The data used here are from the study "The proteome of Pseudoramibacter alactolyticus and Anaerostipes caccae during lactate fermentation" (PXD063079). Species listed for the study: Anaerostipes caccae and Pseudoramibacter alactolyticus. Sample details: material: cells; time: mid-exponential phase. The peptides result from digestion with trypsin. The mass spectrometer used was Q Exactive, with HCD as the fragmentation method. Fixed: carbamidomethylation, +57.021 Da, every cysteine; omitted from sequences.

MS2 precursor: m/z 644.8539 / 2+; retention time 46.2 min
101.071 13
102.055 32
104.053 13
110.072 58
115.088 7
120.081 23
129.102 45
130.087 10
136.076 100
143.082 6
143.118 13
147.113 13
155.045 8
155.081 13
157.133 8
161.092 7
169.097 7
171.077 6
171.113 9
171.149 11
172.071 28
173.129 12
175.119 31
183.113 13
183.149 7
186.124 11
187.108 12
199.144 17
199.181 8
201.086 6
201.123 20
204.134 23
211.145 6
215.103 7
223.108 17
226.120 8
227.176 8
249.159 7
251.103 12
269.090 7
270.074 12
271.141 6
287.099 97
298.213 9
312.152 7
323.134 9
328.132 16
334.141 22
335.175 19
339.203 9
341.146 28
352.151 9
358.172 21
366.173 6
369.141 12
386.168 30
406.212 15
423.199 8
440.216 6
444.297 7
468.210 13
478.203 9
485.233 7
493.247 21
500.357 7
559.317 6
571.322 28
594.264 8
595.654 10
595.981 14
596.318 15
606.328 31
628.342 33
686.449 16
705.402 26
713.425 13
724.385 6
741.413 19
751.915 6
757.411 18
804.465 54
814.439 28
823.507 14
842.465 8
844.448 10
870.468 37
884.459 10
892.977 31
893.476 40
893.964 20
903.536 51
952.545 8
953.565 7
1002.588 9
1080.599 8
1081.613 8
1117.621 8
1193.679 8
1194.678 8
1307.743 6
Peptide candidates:
* GNDVVVVLSAMGK	confident, 99%
Molecular formula: C55H97N15O18S
Bonds covered: 11 of 12
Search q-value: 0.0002
Neutral mass: 1287.693 Da
Order not fixed by the main ion series: G1-N2
Annotation: imm M 104.053, y1-H2O 129.102, y1-NH3 130.087, y1 147.113, b2-NH3 155.045, b2 172.071, y2-H2O 186.124, y2-NH3 187.108, y2 204.134, b3-H2O 269.090, b3-NH3 270.074, b3 287.099, int(VVV) 298.213, y3 335.175, a4 358.172, b4-NH3 369.141, b4 386.168, y4 406.212, b5-NH3 468.210, b5 485.233, y5 493.247, y11 2+ 559.317, y6 606.328, y7 705.402, y8 804.465, y9 903.536, y11 1117.621